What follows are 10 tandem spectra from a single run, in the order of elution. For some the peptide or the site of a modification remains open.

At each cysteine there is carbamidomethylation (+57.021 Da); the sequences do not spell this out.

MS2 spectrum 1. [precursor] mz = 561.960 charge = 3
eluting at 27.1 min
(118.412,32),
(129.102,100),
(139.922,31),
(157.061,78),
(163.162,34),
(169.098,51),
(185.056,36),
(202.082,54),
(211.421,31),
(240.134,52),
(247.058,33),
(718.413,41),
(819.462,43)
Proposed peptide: SNPAALSSHTSASPTKK
Reliability: low
Measured neutral mass: 1682.858 Da
Labelled peaks: {"y1-H2O": 129.102, "b2-NH3": 185.056, "b2": 202.082, "int(PAA)": 240.134, "y7": 718.413, "y8": 819.462}

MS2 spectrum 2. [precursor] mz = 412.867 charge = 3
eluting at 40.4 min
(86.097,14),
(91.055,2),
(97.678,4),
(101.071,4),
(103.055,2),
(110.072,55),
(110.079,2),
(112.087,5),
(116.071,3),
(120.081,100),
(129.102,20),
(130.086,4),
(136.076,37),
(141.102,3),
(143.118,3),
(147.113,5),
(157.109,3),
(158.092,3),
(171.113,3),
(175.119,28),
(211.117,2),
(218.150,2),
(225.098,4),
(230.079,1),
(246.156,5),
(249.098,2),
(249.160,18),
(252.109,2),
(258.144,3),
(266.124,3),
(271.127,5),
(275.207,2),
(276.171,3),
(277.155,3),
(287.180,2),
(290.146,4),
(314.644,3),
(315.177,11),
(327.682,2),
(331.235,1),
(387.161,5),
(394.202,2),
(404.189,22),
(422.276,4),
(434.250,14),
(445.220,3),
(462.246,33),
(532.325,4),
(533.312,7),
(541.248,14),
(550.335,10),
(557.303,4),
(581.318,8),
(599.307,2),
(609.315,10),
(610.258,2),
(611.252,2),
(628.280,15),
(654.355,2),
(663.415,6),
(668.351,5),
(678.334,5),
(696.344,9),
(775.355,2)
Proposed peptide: RASFFSHNDR
Reliability: very high
Modifications: none | Monoisotopic mass: 1235.5796 Da | Source protein: [acyl-carrier-protein] S-malonyltransferase (LtaPh_3535100, A0A640KTC9) | Measured neutral mass: 1235.579 Da
Labelled peaks: {"imm(H)": 110.072, "imm(R-NH3)": 112.087, "imm(F)": 120.081, "y1-H2O": 157.109, "b3²⁺": 158.092, "y1": 175.119, "b2-NH3": 211.117, "int(SH)": 225.098, "int(ND)": 230.079, "int(HN)": 252.109, "y4²⁺": 271.127, "a3": 287.180, "y2": 290.146, "y5²⁺": 314.644, "b3": 315.177, "y3-NH3": 387.161, "y3": 404.189, "a4": 434.250, "b4-NH3": 445.220, "b4": 462.246, "y4": 541.248, "a5": 581.318, "b5": 609.315, "y5-NH3": 611.252, "y5": 628.280, "a6": 668.351, "b6-H2O": 678.334, "b6": 696.344, "y6": 775.355}

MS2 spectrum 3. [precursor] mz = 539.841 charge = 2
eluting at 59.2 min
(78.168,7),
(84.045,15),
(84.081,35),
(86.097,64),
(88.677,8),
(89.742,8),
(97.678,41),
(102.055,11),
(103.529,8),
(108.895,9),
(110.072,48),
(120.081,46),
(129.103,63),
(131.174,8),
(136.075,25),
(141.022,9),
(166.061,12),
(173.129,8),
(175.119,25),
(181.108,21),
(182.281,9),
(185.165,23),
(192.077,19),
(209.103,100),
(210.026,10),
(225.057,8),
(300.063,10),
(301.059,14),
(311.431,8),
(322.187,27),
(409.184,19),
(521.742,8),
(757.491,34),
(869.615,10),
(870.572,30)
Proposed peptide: AHLVEILKR
Reliability: high
Modifications: none | Monoisotopic mass: 1077.6659 Da | Source protein: Uncharacterized protein (LtaPh_3510000, A0A640KYG1) | Measured neutral mass: 1077.667 Da
Labelled peaks: {"imm(E-H2O)": 84.045, "imm(K-NH3)": 84.081, "imm(L/I)": 86.097, "imm(E)": 102.055, "imm(H)": 110.072, "y1": 175.119, "a2": 181.108, "b2": 209.103, "b3": 322.187, "y6": 757.491, "y7": 870.572}

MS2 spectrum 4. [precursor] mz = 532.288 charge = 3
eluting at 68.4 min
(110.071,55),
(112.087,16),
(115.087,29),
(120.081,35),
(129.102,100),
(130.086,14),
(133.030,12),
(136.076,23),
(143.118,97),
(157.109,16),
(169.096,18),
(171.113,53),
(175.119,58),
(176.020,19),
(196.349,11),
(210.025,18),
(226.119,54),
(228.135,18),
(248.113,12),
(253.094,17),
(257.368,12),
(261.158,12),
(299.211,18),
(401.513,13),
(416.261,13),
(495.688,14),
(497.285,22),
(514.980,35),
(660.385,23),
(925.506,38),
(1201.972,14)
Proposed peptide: VAGVSQQHQMIQLR
Reliability: high
Modifications: none | Monoisotopic mass: 1593.8409 Da | Source protein: Dead-boc ATP-dependent (RNA) helicase (LtaPh_1102000, A0A640KBW7) | Measured neutral mass: 1593.842 Da
Labelled peaks: {"imm(H)": 110.071, "imm(R-NH3)": 112.087, "a2": 143.118, "y1-H2O": 157.109, "b2": 171.113, "y1": 175.119, "b3": 228.135, "y3": 416.261, "y5": 660.385, "y7": 925.506}

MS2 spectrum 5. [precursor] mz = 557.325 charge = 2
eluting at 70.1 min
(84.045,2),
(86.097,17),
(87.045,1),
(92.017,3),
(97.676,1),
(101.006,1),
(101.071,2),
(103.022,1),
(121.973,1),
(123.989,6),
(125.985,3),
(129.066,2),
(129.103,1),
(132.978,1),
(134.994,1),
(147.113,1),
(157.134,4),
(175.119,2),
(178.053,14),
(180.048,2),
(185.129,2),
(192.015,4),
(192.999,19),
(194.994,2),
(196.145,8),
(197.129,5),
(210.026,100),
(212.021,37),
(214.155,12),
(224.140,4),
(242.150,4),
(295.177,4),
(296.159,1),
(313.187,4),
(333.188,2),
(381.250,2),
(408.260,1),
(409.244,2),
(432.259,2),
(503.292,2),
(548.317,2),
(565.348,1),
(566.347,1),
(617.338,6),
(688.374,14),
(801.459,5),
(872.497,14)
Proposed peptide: QIAIANAVASR
Reliability: very high
Modifications: none | Monoisotopic mass: 1112.6302 Da | Source protein: Mitochondrial small ribosomal subunit Rsm22 (LtaPh_2403200, A0A640KIN5) | Measured neutral mass: 1112.635 Da
Labelled peaks: {"imm(Q-NH3)": 84.045, "imm(L/I)": 86.097, "a1": 101.071, "y1": 175.119, "a2": 214.155, "b2-H2O": 224.140, "b2": 242.150, "b3-H2O": 295.177, "b3-NH3": 296.159, "b3": 313.187, "y3": 333.188, "b4-H2O": 408.260, "b4-NH3": 409.244, "y4": 432.259, "y5": 503.292, "p-H2O²⁺": 548.317, "y6": 617.338, "y7": 688.374, "y8": 801.459, "y9": 872.497}

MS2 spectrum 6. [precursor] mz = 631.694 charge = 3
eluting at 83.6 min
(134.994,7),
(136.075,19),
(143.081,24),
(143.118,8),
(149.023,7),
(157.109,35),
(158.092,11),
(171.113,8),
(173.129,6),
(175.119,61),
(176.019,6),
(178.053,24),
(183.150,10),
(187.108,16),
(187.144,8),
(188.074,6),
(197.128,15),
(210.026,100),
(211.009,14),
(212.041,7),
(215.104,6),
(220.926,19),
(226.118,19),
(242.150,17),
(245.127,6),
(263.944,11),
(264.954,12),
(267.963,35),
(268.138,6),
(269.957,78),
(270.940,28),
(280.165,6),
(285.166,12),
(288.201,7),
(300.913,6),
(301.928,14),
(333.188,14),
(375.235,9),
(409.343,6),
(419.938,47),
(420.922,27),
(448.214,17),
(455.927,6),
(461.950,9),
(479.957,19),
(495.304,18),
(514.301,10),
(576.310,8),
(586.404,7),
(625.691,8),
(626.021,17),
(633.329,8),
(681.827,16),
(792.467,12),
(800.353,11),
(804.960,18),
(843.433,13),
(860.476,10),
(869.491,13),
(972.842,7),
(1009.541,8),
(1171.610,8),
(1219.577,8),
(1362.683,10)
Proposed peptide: RQPLPLSLQAREELSR
Reliability: high
Modifications: none | Monoisotopic mass: 1892.0592 Da | Source protein: Pseudouridylate synthase RPUSD4, mitochondrial (LtaPh_0102800, A0A640K7I0) | Measured neutral mass: 1892.060 Da
Labelled peaks: {"y1-H2O": 157.109, "y1-NH3": 158.092, "y1": 175.119, "y2-NH3": 245.127, "b2-NH3": 268.138, "b2": 285.166, "y3": 375.235, "b4": 495.304, "p-H2O³⁺": 625.691, "p-NH3³⁺": 626.021, "y5": 633.329, "b7": 792.467, "y14²⁺": 804.960, "y7-NH3": 843.433, "y15-NH3²⁺": 860.476, "y10-NH3": 1171.610}

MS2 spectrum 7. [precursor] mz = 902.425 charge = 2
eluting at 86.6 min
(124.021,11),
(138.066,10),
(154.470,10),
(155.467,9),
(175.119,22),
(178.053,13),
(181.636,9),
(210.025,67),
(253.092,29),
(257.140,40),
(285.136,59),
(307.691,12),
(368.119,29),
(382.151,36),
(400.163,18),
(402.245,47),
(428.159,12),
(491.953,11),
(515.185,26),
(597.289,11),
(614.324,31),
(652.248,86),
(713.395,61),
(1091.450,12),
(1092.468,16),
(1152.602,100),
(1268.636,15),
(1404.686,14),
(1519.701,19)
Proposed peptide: HFDHDPNLDVPDLNR
Reliability: very high
Modifications: none | Monoisotopic mass: 1802.8336 Da | Source protein: Uncharacterized protein (LtaPh_2409100, A0A640KI98) | Measured neutral mass: 1802.835 Da
Labelled peaks: {"y1": 175.119, "int(DH)": 253.092, "a2": 257.140, "b2": 285.136, "int(DHD)": 368.119, "b3-H2O": 382.151, "b3": 400.163, "y3": 402.245, "int(FDHD)": 515.185, "y5": 614.324, "b5": 652.248, "y6": 713.395, "b9": 1091.450, "y10": 1152.602, "y12": 1404.686, "y13": 1519.701}

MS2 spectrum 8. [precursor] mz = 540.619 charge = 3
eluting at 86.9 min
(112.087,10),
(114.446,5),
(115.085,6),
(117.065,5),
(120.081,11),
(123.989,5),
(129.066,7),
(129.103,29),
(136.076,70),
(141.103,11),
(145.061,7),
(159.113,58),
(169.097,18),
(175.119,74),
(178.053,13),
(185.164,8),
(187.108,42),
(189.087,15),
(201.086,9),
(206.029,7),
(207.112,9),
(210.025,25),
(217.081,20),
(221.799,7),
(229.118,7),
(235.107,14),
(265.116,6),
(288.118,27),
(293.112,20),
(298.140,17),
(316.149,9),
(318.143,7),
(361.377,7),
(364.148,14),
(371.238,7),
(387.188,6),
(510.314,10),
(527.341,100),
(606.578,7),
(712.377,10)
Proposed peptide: VSEAYEVLSDPVRR
Reliability: high
Modifications: none | Monoisotopic mass: 1618.8315 Da | Source protein: Dnaj-like protein (LtaPh_3011400, A0A640KMY6) | Measured neutral mass: 1618.835 Da
Labelled peaks: {"imm(R-NH3)": 112.087, "imm(Y)": 136.076, "a2": 159.113, "b2-H2O": 169.097, "y1": 175.119, "b2": 187.108, "int(SE-CO)": 189.087, "int(EA)": 201.086, "int(AY-CO)": 207.112, "int(SE)": 217.081, "int(EV)": 229.118, "int(AY)": 235.107, "int(YE-CO)": 265.116, "int(SEA)": 288.118, "int(YE)": 293.112, "b3-H2O": 298.140, "b3": 316.149, "int(EAY)": 364.148, "b4": 387.188, "y4-NH3": 510.314, "y4": 527.341, "y6-NH3": 712.377}

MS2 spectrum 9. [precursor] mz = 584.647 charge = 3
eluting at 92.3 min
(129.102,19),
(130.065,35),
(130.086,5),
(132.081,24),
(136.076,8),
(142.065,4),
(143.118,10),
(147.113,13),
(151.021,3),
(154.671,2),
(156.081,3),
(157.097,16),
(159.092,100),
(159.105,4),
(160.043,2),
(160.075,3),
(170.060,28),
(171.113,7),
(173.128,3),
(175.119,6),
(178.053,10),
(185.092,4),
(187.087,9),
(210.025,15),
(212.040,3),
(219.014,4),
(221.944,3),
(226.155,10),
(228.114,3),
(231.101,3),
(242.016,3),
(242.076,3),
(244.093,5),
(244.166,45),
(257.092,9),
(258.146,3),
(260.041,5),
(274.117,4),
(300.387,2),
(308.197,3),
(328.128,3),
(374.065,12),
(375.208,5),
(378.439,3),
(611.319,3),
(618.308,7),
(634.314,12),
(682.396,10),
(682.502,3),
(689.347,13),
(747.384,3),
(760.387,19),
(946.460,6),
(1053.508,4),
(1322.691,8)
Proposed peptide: WSAVNRVEQPPLMPK
Reliability: high
Modifications: none | Monoisotopic mass: 1750.9189 Da | Source protein: S-adenosyl-methyltransferase mraW-like protein (LtaPh_2314700, A0A640KHI7) | Measured neutral mass: 1750.919 Da
Labelled peaks: {"y1-H2O": 129.102, "y1-NH3": 130.086, "y1": 147.113, "imm(W)": 159.092, "y2-H2O": 226.155, "y2": 244.166, "int(SAV)": 258.146, "b2": 274.117, "int(PPL)": 308.197, "y3": 375.208, "y6": 682.396, "b9-NH3": 1053.508}

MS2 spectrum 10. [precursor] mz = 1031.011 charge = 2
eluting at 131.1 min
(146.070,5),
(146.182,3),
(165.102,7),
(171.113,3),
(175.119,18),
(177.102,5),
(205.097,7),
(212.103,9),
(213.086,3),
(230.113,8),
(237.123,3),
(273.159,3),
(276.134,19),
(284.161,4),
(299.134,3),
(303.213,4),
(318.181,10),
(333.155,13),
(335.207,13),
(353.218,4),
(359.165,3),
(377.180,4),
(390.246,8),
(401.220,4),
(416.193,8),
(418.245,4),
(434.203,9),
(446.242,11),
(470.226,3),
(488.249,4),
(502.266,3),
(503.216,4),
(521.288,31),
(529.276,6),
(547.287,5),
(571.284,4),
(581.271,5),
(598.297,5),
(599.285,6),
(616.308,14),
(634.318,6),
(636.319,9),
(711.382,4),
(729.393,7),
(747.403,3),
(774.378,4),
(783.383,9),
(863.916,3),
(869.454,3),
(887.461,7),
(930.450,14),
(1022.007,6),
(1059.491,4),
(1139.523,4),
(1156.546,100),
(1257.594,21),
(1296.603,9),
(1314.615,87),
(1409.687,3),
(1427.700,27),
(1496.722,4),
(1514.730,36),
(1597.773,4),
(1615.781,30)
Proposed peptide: IGFQTSLGTPEFFDMSKR
Reliability: very high
Modifications: none | Monoisotopic mass: 2060.0037 Da | Source protein: Chromosome passenger complex (CPC) protein INCENP N terminal (LtaPh_3539500, A0A640KUY9) | Measured neutral mass: 2060.007 Da
Labelled peaks: {"b2": 171.113, "y1": 175.119, "int(GF-CO)": 177.102, "int(GF)": 205.097, "int(QT-H2O)": 212.103, "int(QT)": 230.113, "int(FQ)": 276.134, "y2": 303.213, "b3": 318.181, "int(GFQ)": 333.155, "int(FQT)": 377.180, "y3": 390.246, "a4": 418.245, "int(GFQT)": 434.203, "b4": 446.242, "y4": 521.288, "b5-H2O": 529.276, "b5": 547.287, "b6-H2O": 616.308, "b6": 634.318, "y5": 636.319, "b7-H2O": 729.393, "b7": 747.403, "y6": 783.383, "y15-NH3²⁺": 863.916, "b9-H2O": 887.461, "y7": 930.450, "p-H2O²⁺": 1022.007, "y8": 1059.491, "y9-NH3": 1139.523, "y9": 1156.546, "y10": 1257.594, "y11-H2O": 1296.603, "y11": 1314.615, "y12-H2O": 1409.687, "y12": 1427.700, "y13-H2O": 1496.722, "y13": 1514.730, "y14-H2O": 1597.773, "y14": 1615.781}

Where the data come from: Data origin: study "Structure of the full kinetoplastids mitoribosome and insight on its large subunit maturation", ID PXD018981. Species in the dataset: Leishmania tarentolae and Trypanosoma cruzi cruzi. Cryo-EM study of mitoribosomes purified from the kinetoplastid parasites Leishmania tarentolae and Trypanosoma cruzi. Proteomics of the purified mitoribosome samples identifies their protein composition. The two species are analysed separately, without a treatment comparison. The peptides come from proteins digested with trypsin. Fragmentation was carried out by HCD, with Q Exactive as the instrument.